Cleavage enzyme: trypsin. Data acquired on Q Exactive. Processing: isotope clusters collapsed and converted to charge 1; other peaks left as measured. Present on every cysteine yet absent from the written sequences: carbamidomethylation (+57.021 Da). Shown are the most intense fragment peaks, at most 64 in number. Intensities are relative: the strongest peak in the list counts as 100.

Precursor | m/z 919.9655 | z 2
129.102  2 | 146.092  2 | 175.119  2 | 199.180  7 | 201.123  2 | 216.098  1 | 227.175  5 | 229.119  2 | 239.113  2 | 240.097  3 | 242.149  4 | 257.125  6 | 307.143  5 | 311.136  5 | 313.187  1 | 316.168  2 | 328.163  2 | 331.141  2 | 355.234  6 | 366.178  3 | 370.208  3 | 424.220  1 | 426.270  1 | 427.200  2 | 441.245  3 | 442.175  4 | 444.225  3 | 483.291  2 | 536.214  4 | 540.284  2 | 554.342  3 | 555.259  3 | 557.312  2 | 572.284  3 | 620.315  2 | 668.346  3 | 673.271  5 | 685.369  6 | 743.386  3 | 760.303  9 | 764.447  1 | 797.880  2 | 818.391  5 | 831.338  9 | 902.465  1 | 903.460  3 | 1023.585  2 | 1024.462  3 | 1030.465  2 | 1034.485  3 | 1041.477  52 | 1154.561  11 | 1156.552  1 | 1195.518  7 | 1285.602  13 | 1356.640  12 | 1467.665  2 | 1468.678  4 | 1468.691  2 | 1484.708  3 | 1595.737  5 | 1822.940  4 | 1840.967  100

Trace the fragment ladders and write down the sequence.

The neutral mass calculated from the precursor m/z 919.9655 and charge 2+ is 1837.916 Da.

The y series is read from the C-terminus and starts from water plus a proton (19.018):
y2 307.143: +288.125 = perhaps C(+57.02) + K (order unknown)
y4 536.214: +229.071 = perhaps D + N (order unknown)
y5 673.271: +137.057 = H
y6 760.303: +87.032 = S
y7 831.338: +71.035 = A
y9 1041.477: +210.139 = perhaps L/I + P (order unknown)
y10 1154.561: +113.084 = L/I
y11 1285.602: +131.041 = M
y12 1356.640: +71.038 = A
y13 1484.708: +128.068 = Q
Last y ion to whole peptide (MH+): 354.22 = a gap, not read here

From the N-terminus, the b series, with one proton (1.007) as its origin:
b2 227.175: +226.168 = a mass that would fit L/I + L/I
b3 355.234: +128.059 = Q
b4 483.291: +128.057 = Q
b6 685.369: +202.078 = perhaps A + M, or D + S, or T + T (order unknown)

Together the steps give [226.168]QQAML[210.139]ASH[229.071][288.125], with each open stretch written as its mass. L is written for L/I.

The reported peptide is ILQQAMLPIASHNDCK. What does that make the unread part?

226.168: IL, 226.168 by calculation
210.139: PI, 210.137 by calculation
229.071: ND, 229.070 by calculation
288.125: C(+57.02)K, 288.126 by calculation
The whole peptide comes to 1837.918 Da, against 1837.916 measured.

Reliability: secure, 99%
Explained peaks: y1-H2O = 129.102 | a2 = 199.180 | b2 = 227.175 | internal-LQ = 242.149 | internal-QQ = 257.125 | y2 = 307.143 | internal-AML = 316.168 | internal-QQA = 328.163 | internal-QAM = 331.141 | b3 = 355.234 | internal-LQQ = 370.208 | internal-LQQA = 441.245 | internal-QAML = 444.225 | b4 = 483.291 | y4 = 536.214 | internal-PIASHN = 620.315 | b6-NH3 = 668.346 | y5 = 673.271 | b6 = 685.369 | y6 = 760.303 | y14-H2O(2+) = 797.880 | y7 = 831.338 | y9 = 1041.477 | y10 = 1154.561 | y11 = 1285.602 | y12 = 1356.640 | y13-NH3 = 1467.665 | y13-NH3+i = 1468.678 | y13 = 1484.708 | y14-NH3 = 1595.737